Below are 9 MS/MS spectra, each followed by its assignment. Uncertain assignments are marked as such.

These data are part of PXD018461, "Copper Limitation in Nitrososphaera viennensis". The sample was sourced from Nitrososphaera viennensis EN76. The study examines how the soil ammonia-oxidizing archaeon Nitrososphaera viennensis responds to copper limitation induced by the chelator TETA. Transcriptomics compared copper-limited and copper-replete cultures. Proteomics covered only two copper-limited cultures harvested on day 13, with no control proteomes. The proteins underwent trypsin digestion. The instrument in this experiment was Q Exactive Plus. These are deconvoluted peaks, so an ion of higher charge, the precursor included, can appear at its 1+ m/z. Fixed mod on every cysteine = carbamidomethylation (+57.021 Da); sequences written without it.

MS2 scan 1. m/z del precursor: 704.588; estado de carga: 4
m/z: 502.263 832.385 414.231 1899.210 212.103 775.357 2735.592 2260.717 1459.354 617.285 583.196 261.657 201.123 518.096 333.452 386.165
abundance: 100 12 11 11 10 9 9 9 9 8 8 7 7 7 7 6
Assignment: GDKLTVVNDDSAIHTATSGTGASDPNSGK (0.60); else something unlisted (0.40)
What each peak is:
| m/z | ion |
|---|---|
| 201.123 | internal TV |
| 212.103 | internal PN |
| 414.231 | b4 |
| 502.263 | y5 |
| 617.285 | y6 |
| 775.357 | y8 |
| 832.385 | y9 |

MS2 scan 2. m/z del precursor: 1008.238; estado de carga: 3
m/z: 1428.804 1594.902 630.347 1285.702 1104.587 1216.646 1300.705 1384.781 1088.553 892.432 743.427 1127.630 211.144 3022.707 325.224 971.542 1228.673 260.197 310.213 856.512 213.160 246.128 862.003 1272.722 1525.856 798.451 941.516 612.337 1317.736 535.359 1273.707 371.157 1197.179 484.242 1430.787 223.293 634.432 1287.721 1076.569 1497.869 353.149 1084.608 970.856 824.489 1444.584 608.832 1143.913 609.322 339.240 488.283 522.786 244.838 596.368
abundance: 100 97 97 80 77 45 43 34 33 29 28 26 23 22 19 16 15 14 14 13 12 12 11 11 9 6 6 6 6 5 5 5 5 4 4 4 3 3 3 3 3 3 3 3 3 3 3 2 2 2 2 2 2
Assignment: VIPNDRVFYPVKPIVGTGVDILPGSELK (0.99)
Formula: C141H228N34O39
What each peak is:
| m/z | ion |
|---|---|
| 211.144 | internal IP |
| 213.160 | b2 |
| 260.197 | y2 |
| 310.213 | b3 |
| 325.224 | internal PVK |
| 339.240 | internal KPI |
| 371.157 | internal PGSE |
| 484.242 | internal PGSEL |
| 488.283 | internal YPVK |
| 535.359 | internal PVKPI |
| 612.337 | y6-18 |
| 630.347 | y6 |
| 634.432 | internal PVKPIV |
| 743.427 | y7 |
| 856.512 | y8 |
| 862.003 | y17^2 |
| 941.516 | b8 |
| 971.542 | y9 |
| 1104.587 | b9 |
| 1127.630 | y11 |
| 1197.179 | b22^2 |
| 1228.673 | y12 |
| 1285.702 | y13 |
| 1300.705 | b11 |
| 1317.736 | b25^2 |
| 1384.781 | y14 |
| 1428.804 | b12 |
| 1497.869 | y15 |
| 1525.856 | b13 |
| 1594.902 | y16 |
| 3022.707 | prec |

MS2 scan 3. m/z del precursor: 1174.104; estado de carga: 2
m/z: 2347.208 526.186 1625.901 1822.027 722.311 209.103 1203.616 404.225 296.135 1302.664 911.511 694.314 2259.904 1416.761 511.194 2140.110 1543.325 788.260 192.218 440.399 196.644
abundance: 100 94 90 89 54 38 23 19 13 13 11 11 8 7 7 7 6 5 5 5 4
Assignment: AHSDDPVPLLVSGNGIKQDASAR (0.90)
Formula: C99H163N31O35
What each peak is:
| m/z | ion |
|---|---|
| 209.103 | b2 |
| 296.135 | b3 |
| 404.225 | y4 |
| 526.186 | b5 |
| 694.314 | a7 |
| 722.311 | b7 |
| 911.511 | y18^2 |
| 1203.616 | y12 |
| 1302.664 | y13 |
| 1625.901 | y16 |
| 1822.027 | y18 |
| 2347.208 | prec |

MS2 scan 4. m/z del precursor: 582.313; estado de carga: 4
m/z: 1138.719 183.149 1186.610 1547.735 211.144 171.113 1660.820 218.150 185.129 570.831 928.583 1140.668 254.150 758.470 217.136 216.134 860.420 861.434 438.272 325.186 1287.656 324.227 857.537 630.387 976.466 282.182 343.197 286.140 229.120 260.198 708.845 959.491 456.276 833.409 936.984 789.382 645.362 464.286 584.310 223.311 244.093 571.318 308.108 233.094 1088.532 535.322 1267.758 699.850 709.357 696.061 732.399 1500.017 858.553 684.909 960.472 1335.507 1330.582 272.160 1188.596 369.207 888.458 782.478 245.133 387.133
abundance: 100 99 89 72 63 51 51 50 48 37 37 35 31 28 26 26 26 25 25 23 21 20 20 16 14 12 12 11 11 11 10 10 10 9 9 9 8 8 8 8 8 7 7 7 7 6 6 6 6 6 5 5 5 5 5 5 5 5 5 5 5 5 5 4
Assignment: AIASLPIIMETPIDEKRDDAK (0.98)
Formula: C101H172N26O34S
What each peak is:
| m/z | ion |
|---|---|
| 185.129 | b2 |
| 218.150 | y2 |
| 254.150 | internal IAS-18 |
| 272.160 | internal IAS |
| 324.227 | internal LPI |
| 325.186 | b4-18 |
| 343.197 | b4 |
| 438.272 | b5-18 |
| 456.276 | b5 |
| 535.322 | b6-18 |
| 584.310 | internal PIIME |
| 699.850 | y12-18^2 |
| 708.845 | y12^2 |
| 732.399 | y6 |
| 861.434 | y7 |
| 976.466 | y8 |
| 1186.610 | y10 |
| 1287.656 | y11 |
| 1547.735 | y13 |
| 1660.820 | y14 |

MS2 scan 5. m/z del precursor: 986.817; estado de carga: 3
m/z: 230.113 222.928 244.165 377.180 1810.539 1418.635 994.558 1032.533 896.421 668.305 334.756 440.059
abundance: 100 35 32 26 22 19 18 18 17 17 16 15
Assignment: TQFYGALDHRPVHEVEQEKTYDAPK (0.60); else something unlisted (0.40)
What each peak is:
| m/z | ion |
|---|---|
| 230.113 | b2 |
| 244.165 | y2 |
| 377.180 | b3 |
| 668.305 | b6 |
| 896.421 | b8 |

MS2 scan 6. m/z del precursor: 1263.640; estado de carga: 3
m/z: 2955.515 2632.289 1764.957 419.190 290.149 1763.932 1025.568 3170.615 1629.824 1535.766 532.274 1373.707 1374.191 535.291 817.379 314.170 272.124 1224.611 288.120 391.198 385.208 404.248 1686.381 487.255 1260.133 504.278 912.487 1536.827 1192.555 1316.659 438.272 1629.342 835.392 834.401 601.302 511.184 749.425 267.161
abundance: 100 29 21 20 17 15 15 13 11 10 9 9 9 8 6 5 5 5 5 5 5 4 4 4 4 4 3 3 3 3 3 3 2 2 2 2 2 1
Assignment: FAAELSTNPIINAGSGSEEHPTQALLDLYTIMKEK (0.90)
Formula: C167H266N42O56S
What each peak is:
| m/z | ion |
|---|---|
| 272.124 | internal AAE |
| 290.149 | b3 |
| 314.170 | internal AEL |
| 385.208 | internal AAEL |
| 391.198 | a4 |
| 404.248 | y3 |
| 419.190 | b4 |
| 438.272 | internal NPII |
| 504.278 | y8-18^2 |
| 532.274 | b5 |
| 535.291 | y4 |
| 601.302 | b6-18 |
| 749.425 | y6 |
| 817.379 | b8-17 |
| 834.401 | b8 |
| 912.487 | y7 |
| 1025.568 | y8 |
| 1316.659 | y24^2 |
| 1629.342 | y30^2 |
| 1763.932 | y15 |
| 2632.289 | y24 |
| 2955.515 | y27 |
| 3170.615 | y29 |

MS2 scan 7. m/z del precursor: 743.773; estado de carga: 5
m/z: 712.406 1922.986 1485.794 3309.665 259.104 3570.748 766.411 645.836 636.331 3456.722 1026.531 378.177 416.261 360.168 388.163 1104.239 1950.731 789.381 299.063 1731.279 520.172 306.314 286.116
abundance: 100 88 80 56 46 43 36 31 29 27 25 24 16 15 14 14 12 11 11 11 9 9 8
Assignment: GSGGFGGSYGPKPVETGKEYEVQITETSRKGDGIAR (0.60); else something unlisted (0.40)
What each peak is:
| m/z | ion |
|---|---|
| 259.104 | b4 |
| 388.163 | b5-18 |
| 416.261 | y4 |
| 645.836 | y12^2 |
| 766.411 | y14^2 |
| 1026.531 | y18^2 |
| 1922.986 | y17 |
| 3309.665 | y31 |
| 3456.722 | y32 |
| 3570.748 | y34 |

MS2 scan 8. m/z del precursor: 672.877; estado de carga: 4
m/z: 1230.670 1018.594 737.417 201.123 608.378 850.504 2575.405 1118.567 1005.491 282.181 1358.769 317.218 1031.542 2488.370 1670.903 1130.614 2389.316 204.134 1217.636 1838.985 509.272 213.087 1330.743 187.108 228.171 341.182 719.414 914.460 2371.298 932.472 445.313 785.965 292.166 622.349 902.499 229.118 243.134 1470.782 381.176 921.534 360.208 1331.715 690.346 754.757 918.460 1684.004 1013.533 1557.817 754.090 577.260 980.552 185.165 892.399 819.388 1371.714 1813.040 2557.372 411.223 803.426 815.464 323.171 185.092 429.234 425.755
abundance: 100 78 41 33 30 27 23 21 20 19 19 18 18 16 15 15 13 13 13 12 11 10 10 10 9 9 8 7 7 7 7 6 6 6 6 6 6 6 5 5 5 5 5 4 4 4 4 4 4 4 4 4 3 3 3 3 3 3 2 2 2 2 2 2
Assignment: LSVEGDKFELLVKPDPALEYKLGK (0.99)
Formula: C125H202N28O37
What each peak is:
| m/z | ion |
|---|---|
| 185.092 | internal PD-28 |
| 187.108 | y2-17 |
| 201.123 | b2 |
| 204.134 | y2 |
| 213.087 | internal PD |
| 228.171 | internal VK |
| 229.118 | internal VE |
| 243.134 | internal EL |
| 282.181 | b3-18 |
| 292.166 | internal YK |
| 317.218 | y3 |
| 341.182 | internal KPD |
| 360.208 | y6-18^2 |
| 381.176 | internal PDPA |
| 411.223 | b4-18 |
| 425.755 | y7^2 |
| 429.234 | b4 |
| 445.313 | y4 |
| 608.378 | y5 |
| 719.414 | y6-18 |
| 737.417 | y6 |
| 754.090 | y20^3 |
| 785.965 | y14^2 |
| 850.504 | y7 |
| 921.534 | y8 |
| 980.552 | y17^2 |
| 1005.491 | b9 |
| 1018.594 | y9 |
| 1118.567 | b10 |
| 1230.670 | y11 |
| 1358.769 | y12 |
| 1670.903 | b15 |
| 1684.004 | y15 |
| 1813.040 | y16 |
| 1838.985 | b17 |
| 2371.298 | y21-18 |
| 2389.316 | y21 |
| 2488.370 | y22 |
| 2557.372 | y23-18 |
| 2575.405 | y23 |

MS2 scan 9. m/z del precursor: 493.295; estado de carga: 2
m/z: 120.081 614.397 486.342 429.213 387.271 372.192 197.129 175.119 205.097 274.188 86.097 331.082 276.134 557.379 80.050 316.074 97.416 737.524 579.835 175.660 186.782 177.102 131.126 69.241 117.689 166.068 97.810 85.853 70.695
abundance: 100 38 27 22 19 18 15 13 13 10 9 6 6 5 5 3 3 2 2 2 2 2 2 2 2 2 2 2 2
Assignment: (pyro)-QIFGAVIVR (0.99)
Formula: C47H76N12O11
What each peak is:
| m/z | ion |
|---|---|
| 86.097 | imm. L/I |
| 120.081 | imm. F |
| 175.119 | y1 |
| 177.102 | internal FG-28 |
| 197.129 | a2 |
| 205.097 | internal FG |
| 274.188 | y2 |
| 276.134 | internal FGA |
| 372.192 | b3 |
| 387.271 | y3 |
| 429.213 | b4 |
| 486.342 | y4 |
| 557.379 | y5 |
| 614.397 | y6 |